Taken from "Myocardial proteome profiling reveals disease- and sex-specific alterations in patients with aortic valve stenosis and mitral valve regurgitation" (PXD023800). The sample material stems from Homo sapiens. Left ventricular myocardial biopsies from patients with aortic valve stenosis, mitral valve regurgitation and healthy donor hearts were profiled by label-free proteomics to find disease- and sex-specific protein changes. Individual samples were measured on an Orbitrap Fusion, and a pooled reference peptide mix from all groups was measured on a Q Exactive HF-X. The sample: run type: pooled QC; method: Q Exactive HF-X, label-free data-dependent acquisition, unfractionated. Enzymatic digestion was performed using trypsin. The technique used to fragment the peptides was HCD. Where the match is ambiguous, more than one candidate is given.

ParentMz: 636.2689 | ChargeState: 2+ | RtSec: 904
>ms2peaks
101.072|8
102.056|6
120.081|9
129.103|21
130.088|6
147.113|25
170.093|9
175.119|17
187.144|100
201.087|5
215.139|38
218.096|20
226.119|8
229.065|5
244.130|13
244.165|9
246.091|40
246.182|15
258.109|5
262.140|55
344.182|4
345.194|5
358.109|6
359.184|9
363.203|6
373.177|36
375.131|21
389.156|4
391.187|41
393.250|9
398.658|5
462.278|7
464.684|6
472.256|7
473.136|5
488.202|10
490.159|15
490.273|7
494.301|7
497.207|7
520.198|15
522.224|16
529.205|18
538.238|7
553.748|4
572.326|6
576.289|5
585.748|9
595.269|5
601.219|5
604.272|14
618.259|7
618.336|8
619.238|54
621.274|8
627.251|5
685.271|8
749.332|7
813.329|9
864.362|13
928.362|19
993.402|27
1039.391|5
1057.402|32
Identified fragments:
  101.072 imm. Q
  102.056 imm. E
  175.119 y1+
  187.144 a2+
  215.139 b2+
  344.182 b3+
  398.658 y6-NH3++
  464.684 y7++
  497.207 y8-CH4SO++
  520.198 y8-H2O++
  529.205 y8++
  538.238 y4+
  553.748 y9-CH4SO++
  585.748 y9++
  604.272 prec-CH4SO++
  621.274 y5-CH4SO+
  685.271 y5+
  749.332 y6-CH4SO+
  813.329 y6+
  864.362 y7-CH4SO+
  928.362 y7+
  993.402 y8-CH4SO+
  1039.391 y8-H2O+
  1057.402 y8+
Possible identities:
1) TLEDQM(ox)N(-nh3)EHR (confidence 0.65)